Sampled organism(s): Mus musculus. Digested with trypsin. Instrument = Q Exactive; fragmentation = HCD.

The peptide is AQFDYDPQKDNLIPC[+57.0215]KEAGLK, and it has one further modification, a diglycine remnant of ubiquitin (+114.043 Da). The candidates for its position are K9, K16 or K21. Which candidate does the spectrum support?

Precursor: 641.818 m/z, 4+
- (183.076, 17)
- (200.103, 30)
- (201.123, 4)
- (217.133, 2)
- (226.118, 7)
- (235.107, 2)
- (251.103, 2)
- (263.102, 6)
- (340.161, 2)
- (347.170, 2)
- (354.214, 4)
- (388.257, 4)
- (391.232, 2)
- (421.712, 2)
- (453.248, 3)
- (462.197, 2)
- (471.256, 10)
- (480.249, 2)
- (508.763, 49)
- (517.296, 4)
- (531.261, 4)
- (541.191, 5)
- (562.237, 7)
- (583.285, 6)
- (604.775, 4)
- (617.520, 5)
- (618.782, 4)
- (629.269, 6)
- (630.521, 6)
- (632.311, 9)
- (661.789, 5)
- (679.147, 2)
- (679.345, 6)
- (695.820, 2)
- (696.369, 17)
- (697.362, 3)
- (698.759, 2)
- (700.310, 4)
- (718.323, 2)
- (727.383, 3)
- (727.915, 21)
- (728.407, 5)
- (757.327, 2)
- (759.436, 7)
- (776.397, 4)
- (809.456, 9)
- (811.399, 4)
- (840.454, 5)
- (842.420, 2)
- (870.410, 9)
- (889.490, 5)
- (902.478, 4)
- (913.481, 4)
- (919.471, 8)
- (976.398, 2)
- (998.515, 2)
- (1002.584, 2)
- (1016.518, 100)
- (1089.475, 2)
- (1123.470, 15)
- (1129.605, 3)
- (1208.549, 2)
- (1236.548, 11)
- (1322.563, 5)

The peptide is AQFDYDPQKDNLIPC[+57.0215]K[+114.0429]EAGLK; the site is K16. Ion(s) y4 at 388.257 and y5 at 517.296: match for K16, no match for K21. y8++ at 508.763, y7 at 919.471 and y8 at 1016.518 can be explained by K16 but not by K9.

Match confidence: 0.99
Peak annotations: 388.257 is y4; 517.296 is y5; 759.436 is y6; 919.471 is y7; 1016.518 is y8; 508.763 is y8++; 1129.605 is y9; 200.103 is b2; 347.170 is b3; 462.197 is b4; 604.775 is b10++; 1322.563 is b11; 661.789 is b11++; 718.323 is b12++; 998.515 is y8-H2O; 727.383 is y12-H2O++; 183.076 is b2-NH3; 226.118 is int(PQ); 235.107 is int(FD-CO); 263.102 is int(FD); 354.214 is int(PQK); 471.256 is int(KDNL); 541.191 is int(FDYD); 583.285 is int(PQKDN); 629.269 is int(PC[+57.0215]K[+114.0429]E); 696.369 is int(PQKDNL); 700.310 is int(PC[+57.0215]K[+114.0429]EA); 757.327 is int(PC[+57.0215]K[+114.0429]EAG)